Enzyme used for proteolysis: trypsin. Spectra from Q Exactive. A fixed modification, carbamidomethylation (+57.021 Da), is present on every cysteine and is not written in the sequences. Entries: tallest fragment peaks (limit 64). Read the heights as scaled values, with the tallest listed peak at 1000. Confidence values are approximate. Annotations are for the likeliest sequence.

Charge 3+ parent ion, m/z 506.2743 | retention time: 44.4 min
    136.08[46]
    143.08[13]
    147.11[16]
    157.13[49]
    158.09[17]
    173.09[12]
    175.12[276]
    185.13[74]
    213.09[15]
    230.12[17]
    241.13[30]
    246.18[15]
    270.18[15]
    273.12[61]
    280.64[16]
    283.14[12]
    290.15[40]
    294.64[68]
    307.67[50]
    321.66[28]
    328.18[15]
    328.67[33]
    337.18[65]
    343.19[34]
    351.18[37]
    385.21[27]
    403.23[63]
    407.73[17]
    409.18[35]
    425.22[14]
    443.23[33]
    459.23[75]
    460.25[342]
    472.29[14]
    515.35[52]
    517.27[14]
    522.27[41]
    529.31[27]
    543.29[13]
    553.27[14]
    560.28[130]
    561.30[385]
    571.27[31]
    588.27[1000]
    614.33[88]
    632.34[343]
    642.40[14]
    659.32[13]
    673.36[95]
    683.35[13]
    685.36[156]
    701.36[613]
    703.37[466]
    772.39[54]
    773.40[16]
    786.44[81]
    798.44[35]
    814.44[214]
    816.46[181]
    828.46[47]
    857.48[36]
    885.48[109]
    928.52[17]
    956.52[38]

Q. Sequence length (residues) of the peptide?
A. 14 residues long.

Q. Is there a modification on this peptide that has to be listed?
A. No, none.

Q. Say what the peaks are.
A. y1 +R at 175.12 | y2 +D at 290.15 | y3 +I at 403.23 | y4 +G at 460.25 | y5 +T at 561.30 | y6 +A at 632.34 | y7 +A at 703.37 | y8 +L at 816.46 | b4 at 459.23 | b5 +E at 588.27 | b5^2+ at 294.64 | b6 +I at 701.36 | b6^2+ at 351.18 | b7 +L at 814.44 | b7^2+ at 407.73 | b8 +A at 885.48 | b9 +A at 956.52 | y1-NH3 at 158.09 | y2-NH3 at 273.12 | y3-H2O at 385.21 | y5-H2O at 543.29 | y6-H2O^2+ at 307.67 | y7-H2O at 685.36 | y7-H2O^2+ at 343.19 | y8-H2O at 798.44 | b2-NH3 at 241.13 | b6-H2O at 683.35 | a5 at 560.28 | a6 at 673.36 | a7 at 786.44 | a8 at 857.48 | a9 at 928.52 | internal AA at 143.08 | internal LA-CO at 157.13 | internal AT at 173.09 | internal LA at 185.13 | internal ATG at 230.12

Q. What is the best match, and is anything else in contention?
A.
* TRSNEILAATGIDR (high, 99%)

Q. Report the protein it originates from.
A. Small ribosomal subunit protein uS13 (rpsM, P9WH61), residues 28 to 41.

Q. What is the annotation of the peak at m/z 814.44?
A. Peak m/z 814.44 -> b7: the first 7 residues (TRSNEIL), charge 1+.